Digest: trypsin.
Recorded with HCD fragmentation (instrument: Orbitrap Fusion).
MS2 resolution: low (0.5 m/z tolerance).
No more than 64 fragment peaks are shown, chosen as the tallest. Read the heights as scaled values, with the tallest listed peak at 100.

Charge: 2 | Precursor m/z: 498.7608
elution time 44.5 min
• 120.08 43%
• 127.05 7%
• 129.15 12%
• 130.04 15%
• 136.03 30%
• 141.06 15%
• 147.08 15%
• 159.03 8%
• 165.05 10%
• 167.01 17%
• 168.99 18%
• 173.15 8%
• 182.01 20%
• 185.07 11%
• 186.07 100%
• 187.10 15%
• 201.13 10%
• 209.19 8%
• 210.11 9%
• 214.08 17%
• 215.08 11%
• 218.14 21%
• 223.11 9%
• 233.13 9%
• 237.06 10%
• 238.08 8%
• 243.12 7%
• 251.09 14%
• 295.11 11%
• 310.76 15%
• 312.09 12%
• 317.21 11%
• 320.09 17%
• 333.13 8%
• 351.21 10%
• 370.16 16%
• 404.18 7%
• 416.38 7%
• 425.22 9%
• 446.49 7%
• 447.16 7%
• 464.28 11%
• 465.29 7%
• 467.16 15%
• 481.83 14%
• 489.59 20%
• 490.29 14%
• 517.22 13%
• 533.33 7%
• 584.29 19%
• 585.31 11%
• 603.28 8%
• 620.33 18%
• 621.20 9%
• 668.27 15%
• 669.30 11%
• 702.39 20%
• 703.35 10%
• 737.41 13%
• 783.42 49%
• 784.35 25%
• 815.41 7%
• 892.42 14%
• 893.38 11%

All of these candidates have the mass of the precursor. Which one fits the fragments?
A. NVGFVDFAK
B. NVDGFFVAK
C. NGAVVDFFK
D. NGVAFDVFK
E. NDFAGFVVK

It is B, NVDGFFVAK.

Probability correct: 99%
What each peak is: imm(F) = 120.08, y1-NH3 = 130.04, y1 = 147.08, a2 = 186.07, y2-NH3 = 201.13, b2 = 214.08, y2 = 218.14, b3-NH3 = 312.09, y3 = 317.21, y4-NH3 = 447.16, y4 = 464.28, p-H2O 2+ = 489.59, b5 = 533.33, y6 = 668.27, y7 = 783.42, y7 M+1 = 784.35